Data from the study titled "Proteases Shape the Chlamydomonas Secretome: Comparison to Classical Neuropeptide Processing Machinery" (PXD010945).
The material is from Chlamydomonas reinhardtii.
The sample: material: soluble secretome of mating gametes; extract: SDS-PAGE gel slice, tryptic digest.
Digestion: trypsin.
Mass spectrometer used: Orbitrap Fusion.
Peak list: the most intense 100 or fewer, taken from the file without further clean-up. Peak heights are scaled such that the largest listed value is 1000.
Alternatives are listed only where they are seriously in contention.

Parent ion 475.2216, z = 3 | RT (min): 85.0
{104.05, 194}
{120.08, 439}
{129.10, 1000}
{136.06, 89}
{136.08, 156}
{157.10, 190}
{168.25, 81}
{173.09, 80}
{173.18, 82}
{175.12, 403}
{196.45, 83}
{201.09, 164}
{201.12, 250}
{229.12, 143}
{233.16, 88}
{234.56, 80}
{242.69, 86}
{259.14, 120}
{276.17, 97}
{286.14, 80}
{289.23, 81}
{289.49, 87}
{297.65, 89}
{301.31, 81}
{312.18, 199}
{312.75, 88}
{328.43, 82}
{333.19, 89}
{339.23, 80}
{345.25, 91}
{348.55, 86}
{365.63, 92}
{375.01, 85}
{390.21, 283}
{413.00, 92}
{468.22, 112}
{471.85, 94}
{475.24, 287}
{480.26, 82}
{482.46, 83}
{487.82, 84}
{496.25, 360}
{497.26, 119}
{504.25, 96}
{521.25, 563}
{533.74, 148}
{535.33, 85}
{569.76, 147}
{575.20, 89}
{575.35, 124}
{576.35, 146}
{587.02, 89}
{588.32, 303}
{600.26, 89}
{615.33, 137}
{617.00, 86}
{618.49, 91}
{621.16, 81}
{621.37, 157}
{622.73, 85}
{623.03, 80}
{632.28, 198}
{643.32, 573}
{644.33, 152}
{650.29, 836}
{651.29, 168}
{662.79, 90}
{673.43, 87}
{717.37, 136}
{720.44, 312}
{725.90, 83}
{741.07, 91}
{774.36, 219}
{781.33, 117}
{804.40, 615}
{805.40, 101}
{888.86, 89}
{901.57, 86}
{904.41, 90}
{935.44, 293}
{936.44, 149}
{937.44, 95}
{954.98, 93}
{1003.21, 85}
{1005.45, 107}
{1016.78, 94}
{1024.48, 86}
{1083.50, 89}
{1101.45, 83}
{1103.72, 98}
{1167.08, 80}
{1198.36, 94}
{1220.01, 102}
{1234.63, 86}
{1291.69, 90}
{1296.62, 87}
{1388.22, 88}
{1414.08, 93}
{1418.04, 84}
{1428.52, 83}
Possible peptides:
  KGFYFMEMNTR, 99%
Calculated mass: 1422.6424 Da | Error: +0.4 ppm | Share of listed intensity explained: 34% | Observed mass: 1422.643 Da | Stretches of unproven order: K1-F3
Fragment annotation: 104.05: Imm-M, 120.08: Imm-F, 136.08: Imm-Y, 175.12: y1, 259.14: y2-NH3, 276.17: y2, 333.19: b3, 390.21: y3, 496.25: b4, 497.26: b4 iso1, 521.25: y4, 615.33: a5, 632.28: y5-H2O, 643.32: b5, 644.33: b5 iso1, 650.29: y5, 651.29: y5 iso1, 774.36: b6, 781.33: y6